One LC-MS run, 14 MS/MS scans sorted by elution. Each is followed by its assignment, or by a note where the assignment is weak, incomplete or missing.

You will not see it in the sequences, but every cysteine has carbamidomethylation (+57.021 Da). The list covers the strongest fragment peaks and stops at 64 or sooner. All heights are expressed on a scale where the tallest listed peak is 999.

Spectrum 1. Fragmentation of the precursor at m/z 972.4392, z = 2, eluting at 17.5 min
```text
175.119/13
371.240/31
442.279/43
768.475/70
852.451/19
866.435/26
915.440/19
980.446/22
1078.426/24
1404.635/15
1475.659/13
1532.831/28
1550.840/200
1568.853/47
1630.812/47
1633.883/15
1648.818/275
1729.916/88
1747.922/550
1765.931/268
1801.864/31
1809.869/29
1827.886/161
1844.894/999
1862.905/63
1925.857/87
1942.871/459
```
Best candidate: GGT(ph)PSASTRNS(ph)PTKAPVR
Reliability: likely, 65%
Runners-up: GGT(ph)PSAS(ph)TRNSPTKAPVR (unlikely, 10%); GGT(ph)PSAST(ph)RNSPTKAPVR (unlikely, 5%); GGT(ph)PS(ph)ASTRNSPTKAPVR (unlikely, 5%)
The peaks do not settle the modification site.
Source protein: Dihydropyrimidinase-related protein 3 (LOC113063822, A0A6P6LZU9)
Matched peaks (first sequence):
ion	m/z
y1	175.119
y3	371.240
y4	442.279
y7	768.475
y15	1648.818
y15-H3PO4	1550.840
y15-H2O	1630.812
y16-H3PO4++	866.435
b11-H3PO4	1078.426
b14-H3PO4	1404.635
b15-H3PO4	1475.659

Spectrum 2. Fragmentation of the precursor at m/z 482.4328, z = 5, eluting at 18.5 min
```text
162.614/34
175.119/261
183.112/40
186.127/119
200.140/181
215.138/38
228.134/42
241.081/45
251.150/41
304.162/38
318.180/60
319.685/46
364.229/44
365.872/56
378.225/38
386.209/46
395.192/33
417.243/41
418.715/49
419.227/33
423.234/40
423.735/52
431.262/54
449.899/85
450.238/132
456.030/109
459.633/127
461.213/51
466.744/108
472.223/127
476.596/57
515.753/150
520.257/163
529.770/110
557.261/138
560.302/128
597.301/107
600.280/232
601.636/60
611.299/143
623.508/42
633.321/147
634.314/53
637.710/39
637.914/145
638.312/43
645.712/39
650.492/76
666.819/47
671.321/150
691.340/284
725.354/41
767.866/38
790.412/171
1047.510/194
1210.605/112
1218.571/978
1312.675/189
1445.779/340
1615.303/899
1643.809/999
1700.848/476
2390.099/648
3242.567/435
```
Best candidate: no reliable match

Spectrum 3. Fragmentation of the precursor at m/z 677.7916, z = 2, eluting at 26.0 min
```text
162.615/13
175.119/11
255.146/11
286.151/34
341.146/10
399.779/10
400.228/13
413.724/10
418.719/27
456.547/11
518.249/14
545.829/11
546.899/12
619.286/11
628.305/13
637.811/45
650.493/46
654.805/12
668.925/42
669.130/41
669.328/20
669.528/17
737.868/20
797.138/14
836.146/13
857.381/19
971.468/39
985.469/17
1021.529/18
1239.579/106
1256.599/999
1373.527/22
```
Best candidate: none found

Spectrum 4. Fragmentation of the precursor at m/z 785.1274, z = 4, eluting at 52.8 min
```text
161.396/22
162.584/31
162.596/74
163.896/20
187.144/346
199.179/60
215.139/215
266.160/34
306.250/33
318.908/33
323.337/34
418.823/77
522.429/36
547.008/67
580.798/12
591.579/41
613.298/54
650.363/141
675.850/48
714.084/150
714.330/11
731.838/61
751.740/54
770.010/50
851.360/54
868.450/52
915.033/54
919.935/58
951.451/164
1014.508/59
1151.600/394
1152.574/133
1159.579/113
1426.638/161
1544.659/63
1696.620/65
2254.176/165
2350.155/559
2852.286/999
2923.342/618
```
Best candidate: unknown

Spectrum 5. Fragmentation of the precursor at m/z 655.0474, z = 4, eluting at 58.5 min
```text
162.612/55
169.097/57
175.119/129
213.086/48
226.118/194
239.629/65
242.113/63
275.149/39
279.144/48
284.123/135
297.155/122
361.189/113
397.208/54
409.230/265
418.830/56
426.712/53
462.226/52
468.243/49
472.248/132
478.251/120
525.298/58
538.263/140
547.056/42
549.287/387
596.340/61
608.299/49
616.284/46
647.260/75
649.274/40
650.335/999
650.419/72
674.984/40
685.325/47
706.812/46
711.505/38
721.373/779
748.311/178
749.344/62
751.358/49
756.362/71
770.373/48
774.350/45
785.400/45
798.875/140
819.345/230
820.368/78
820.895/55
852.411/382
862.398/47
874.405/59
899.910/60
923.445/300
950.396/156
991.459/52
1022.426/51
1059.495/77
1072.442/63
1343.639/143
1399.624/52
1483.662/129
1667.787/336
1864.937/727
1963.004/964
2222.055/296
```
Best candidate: APQPGSPNYCKPDALAMATAS(ph)PHR
Reliability: confident, 99%
Source protein: Potassium voltage-gated channel subfamily C member 1-like isoform X1 (LOC113047187, A0A6P6JWM3)
Matched peaks:
ion	m/z
y1	175.119
y3	409.230
y5	647.260
y6	748.311
y7	819.345
y8	950.396
y21+++	774.350
b2	169.097
b3	297.155
b6	538.263
b8	749.344
b10	1072.442
b13++	706.812
b14	1483.662
b15++	798.875
b16	1667.787
b17++	899.910
y4-H3PO4	478.251
y4-H3PO4++	239.629
y5-H3PO4	549.287
y5-H3PO4++	275.149
y6-H3PO4	650.335
y7-H3PO4	721.373
y7-H3PO4++	361.189
y8-H3PO4	852.411
y8-H3PO4++	426.712
y9-H3PO4	923.445
y9-H3PO4++	462.226
y13-H2O	1399.624
y18-H3PO4++	991.459
b3-H2O	279.144
int. PD	213.086
int. PQ	226.118
int. PGS	242.113
int. PDA	284.123
int. PDAL	397.208
int. PDALA	468.243

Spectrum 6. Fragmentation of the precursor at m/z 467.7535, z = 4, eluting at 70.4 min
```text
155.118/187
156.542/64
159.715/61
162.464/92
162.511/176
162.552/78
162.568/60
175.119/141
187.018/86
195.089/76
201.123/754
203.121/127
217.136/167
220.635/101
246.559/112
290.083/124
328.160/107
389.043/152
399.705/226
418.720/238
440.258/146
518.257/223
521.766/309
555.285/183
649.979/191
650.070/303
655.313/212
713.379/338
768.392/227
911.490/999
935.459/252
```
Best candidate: DLKLENLMLDKDGHVK
Reliability: probable, 90%
Source protein: non-specific serine/threonine protein kinase (akt1, A0A6P6RBH4)
Matched peaks:
ion	m/z
y4	440.258
y4++	220.635
y5	555.285
y7++	399.705
y8	911.490
y9++	521.766
b6	713.379
a2	201.123

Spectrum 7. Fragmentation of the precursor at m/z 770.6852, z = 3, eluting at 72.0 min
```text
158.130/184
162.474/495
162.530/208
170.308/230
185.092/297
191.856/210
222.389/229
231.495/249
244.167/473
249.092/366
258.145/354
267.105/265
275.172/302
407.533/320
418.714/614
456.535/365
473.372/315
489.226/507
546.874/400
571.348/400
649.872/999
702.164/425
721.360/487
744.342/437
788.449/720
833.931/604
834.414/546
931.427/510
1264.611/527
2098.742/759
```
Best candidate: not identified

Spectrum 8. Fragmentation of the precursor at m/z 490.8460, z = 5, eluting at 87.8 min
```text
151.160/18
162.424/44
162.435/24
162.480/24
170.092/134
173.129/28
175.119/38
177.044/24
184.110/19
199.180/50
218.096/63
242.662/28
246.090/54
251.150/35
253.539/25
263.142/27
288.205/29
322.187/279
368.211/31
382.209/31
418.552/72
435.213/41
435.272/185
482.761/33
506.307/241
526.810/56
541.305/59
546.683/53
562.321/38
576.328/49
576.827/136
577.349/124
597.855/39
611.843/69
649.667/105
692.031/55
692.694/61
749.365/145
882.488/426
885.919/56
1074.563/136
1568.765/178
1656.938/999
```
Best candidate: NMMAACDPRHGRYLTVAAIFR
Reliability: probable, 90%
Matched peaks:
ion	m/z
y1	175.119
y2	322.187
y3	435.272
y4	506.307
y5	577.349
y14	1656.938
y18+++	692.031
b2	246.090
a2	218.096

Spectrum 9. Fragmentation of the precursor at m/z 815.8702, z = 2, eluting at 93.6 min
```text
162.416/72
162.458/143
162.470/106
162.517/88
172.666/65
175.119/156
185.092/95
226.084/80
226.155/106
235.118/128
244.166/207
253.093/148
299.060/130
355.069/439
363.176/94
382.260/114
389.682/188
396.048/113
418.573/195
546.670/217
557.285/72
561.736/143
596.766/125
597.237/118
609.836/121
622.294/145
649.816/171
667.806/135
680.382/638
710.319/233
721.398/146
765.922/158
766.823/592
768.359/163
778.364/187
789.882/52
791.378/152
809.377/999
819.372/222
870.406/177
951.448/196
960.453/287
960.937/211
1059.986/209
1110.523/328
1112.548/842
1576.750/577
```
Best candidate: no reliable match

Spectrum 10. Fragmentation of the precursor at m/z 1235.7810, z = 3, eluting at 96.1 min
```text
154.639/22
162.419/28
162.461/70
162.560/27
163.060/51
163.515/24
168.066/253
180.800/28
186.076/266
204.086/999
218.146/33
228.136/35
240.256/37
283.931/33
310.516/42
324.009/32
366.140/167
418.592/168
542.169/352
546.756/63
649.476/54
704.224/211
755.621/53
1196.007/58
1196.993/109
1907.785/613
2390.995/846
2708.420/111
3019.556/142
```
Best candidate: no confident match

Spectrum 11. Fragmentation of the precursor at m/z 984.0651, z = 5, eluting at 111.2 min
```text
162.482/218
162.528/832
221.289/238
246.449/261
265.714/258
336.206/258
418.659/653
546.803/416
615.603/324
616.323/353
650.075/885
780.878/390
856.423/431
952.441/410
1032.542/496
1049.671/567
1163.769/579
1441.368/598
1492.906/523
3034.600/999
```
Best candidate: unidentified

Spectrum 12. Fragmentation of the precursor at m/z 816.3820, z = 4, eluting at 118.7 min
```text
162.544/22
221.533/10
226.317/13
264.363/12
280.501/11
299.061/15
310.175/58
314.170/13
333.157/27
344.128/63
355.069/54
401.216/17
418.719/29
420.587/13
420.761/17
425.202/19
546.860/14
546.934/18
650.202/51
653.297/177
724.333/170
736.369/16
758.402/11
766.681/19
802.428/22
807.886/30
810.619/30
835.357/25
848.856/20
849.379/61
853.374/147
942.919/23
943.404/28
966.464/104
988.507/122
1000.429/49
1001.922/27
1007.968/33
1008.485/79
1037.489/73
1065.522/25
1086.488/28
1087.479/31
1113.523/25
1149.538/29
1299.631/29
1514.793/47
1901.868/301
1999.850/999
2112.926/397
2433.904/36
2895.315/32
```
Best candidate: VTQREHS(ph)NEHVTESVADLLALEAPMDYK
Reliability: unlikely, 35%
Runners-up: VTQREHSNEHVTES(ph)VADLLALEAPMDYK (unlikely, 25%); VT(ph)QREHSNEHVTESVADLLALEAPMDYK (unlikely, 15%); VTQREHSNEHVT(ph)ESVADLLALEAPMDYK (unlikely, 10%)
The peaks do not settle the modification site.
Matched peaks (first sequence):
ion	m/z
y2	310.175
y3	425.202
y5	653.297
y6	724.333
y7	853.374
y8	966.464
y9	1037.489
b16++	942.919
b17	1999.850
b17++	1000.429
b18	2112.926
b19++	1113.523
y7-H2O	835.357
b11-H3PO4	1299.631
b14-H2O++	848.856
b17-H3PO4	1901.868
b18-H3PO4++	1007.968
int. ALE	314.170
int. PMD	344.128

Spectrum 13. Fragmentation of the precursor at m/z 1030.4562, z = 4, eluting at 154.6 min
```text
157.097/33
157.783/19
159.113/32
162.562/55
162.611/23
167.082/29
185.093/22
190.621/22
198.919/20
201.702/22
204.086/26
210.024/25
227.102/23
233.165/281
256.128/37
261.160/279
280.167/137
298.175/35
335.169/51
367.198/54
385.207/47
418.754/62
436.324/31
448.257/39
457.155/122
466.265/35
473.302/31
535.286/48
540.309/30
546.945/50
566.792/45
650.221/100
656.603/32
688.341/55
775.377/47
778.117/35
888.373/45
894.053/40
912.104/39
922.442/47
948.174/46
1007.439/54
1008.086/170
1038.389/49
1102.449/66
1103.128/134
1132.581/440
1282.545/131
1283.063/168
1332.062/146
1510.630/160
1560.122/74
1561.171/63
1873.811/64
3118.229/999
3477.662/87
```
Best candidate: FLAPSISVSVPEDDPYHS(ph)DEEYYEHPLFSPEWTR
Reliability: possible, 45%
Runners-up: FLAPSISVSVPEDDPYHSDEEYY(ph)EHPLFSPEWTR (unlikely, 5%); anything else (possible, 50%)
The peaks do not settle the modification site.
Matched peaks (first sequence):
ion	m/z
y5	688.341
y6	775.377
y7	922.442
y9	1132.581
y9++	566.792
y24	3118.229
b2	261.160
y20-H3PO4++	1282.545
y24-H3PO4++	1510.630
a2	233.165
int. PS-CO	157.097
int. PS-H2O	167.082
int. PS	185.093
int. PE	227.102
int. APS	256.128
int. PSI-H2O	280.167
int. PSI	298.175
int. PSIS	385.207
int. PEDD	457.155

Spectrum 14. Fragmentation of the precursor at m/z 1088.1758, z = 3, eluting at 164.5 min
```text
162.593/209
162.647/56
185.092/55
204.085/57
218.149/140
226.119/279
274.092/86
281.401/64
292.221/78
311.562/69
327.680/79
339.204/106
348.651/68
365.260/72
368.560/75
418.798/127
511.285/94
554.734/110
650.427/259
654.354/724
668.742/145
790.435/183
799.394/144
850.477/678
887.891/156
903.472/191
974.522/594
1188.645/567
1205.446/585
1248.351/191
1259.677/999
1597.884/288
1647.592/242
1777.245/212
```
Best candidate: HSHMS(ph)SSGSINMLESPQLATLADDVTAALAK
Reliability: unlikely, 20%
Runners-up: HS(ph)HMSSSGSINMLESPQLATLADDVTAALAK (unlikely, 20%); HSHMSS(ph)SGSINMLESPQLATLADDVTAALAK (unlikely, 15%); HSHMSSSGS(ph)INMLESPQLATLADDVTAALAK (unlikely, 15%); anything else (unlikely, 30%)
The peaks do not settle the modification site.
Matched peaks (first sequence):
ion	m/z
y2	218.149
y9	903.472
y10	974.522
y12	1188.645
y13	1259.677
y16	1597.884
b11	1205.446
b12++	668.742
y16-H2O++	790.435
int. SP	185.092
int. PQ	226.119
int. PQL	339.204
int. PQLAT	511.285

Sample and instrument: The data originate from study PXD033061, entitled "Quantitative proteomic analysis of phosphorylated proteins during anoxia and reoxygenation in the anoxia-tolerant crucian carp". Taxon: Carassius carassius. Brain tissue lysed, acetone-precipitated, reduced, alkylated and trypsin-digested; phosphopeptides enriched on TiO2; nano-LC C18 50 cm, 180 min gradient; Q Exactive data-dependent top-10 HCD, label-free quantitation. The enzyme used for digestion was trypsin. The instrument in this experiment was Q Exactive.